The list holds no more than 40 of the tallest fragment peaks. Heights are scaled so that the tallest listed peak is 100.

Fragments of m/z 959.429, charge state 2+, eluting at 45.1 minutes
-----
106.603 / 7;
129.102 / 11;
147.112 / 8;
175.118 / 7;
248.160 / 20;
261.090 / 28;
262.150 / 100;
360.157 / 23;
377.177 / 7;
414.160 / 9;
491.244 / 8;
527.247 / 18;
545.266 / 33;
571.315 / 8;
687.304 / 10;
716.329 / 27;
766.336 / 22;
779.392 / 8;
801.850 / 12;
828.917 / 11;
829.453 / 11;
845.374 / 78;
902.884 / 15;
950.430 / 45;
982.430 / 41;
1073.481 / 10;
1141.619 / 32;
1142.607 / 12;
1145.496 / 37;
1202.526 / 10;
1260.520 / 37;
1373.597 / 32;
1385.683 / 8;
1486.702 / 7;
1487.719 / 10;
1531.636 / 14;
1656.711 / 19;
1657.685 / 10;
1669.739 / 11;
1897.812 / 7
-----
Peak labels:
  262.150 y2
  845.374 y8
  950.430 prec-18^2
  982.430 y9
  1260.520 y11
  1145.496 y10
  1373.597 b13
  716.329 y7
  360.157 y3-17
  766.336 y14^2
  1656.711 b16
  527.247 b6-18
  902.884 y17^2
  801.850 y15^2
  1202.526 b11
  687.304 b13^2
  1073.481 b10
  377.177 y3
  175.118 y1
Top hit: IDSAGTIDYHEGNPADSR
Estimated probability: 99%
Other contenders: none in contention
Modified residues: none | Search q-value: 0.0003 | Observed mass: 1916.843 Da | Residues the ladder does not order: D2-S3, G5-I7, G12-N13, P14-A15

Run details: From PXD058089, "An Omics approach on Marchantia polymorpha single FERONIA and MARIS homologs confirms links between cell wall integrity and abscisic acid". This one is from Marchantia polymorpha. Sample details: run type: fraction series; material: thallus with rhizoids; pooled conditions: Tak-1, Tak-2, Mpfer-1, Mpmri-1; extract: strong cation exchange fractionation; fraction: SCX fraction 5. Digestion: trypsin. Spectra from Q Exactive Plus, fragmentation method HCD.